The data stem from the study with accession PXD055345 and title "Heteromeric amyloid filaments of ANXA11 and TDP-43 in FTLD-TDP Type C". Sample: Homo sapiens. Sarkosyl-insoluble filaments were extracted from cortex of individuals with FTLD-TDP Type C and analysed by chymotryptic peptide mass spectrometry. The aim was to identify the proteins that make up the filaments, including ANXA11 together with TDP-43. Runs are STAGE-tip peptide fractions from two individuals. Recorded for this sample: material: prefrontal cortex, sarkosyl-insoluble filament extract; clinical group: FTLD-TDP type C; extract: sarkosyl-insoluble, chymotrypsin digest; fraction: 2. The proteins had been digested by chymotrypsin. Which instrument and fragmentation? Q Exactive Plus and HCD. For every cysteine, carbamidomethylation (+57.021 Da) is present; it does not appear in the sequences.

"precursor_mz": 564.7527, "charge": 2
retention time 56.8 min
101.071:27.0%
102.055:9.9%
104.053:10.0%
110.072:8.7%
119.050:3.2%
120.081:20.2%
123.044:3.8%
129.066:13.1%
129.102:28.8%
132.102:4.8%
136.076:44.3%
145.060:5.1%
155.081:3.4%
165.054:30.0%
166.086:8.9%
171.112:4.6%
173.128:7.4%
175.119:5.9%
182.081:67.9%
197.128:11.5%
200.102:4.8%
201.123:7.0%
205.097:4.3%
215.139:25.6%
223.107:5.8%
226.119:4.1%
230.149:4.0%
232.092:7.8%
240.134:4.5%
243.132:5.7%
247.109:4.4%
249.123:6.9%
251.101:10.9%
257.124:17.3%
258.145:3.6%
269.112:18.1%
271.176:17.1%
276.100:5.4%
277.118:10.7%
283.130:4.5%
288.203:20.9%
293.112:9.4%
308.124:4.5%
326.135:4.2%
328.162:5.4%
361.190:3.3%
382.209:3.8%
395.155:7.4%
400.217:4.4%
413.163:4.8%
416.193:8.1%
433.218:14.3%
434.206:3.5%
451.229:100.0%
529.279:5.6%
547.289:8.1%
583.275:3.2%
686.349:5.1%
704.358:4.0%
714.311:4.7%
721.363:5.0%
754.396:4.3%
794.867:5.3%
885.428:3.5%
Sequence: GAQASMGLSGSY (99%)
Modified residues: none
Chemical formula: C46H73N13O18S
Calculated monoisotopic mass: 1127.4917 Da
Share of listed intensity explained: 36%
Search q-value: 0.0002
Precursor neutral mass: 1127.491 Da
Order not shown by the fragments: G1-A2, G7-L8
Peaks accounted for: 101.071 [a2], 104.053 [imm. M], 129.066 [b2], 136.076 [imm. Y], 182.081 [y1], 232.092 [internal-SGS], 240.134 [internal-GLS-H2O], 251.101 [y2-H2O], 257.124 [b3], 258.145 [internal-GLS], 269.112 [y2], 276.100 [internal-SMG], 308.124 [y3-H2O], 326.135 [y3], 328.162 [b4], 395.155 [y4-H2O], 413.163 [y4], 583.275 [y6], 714.311 [y7]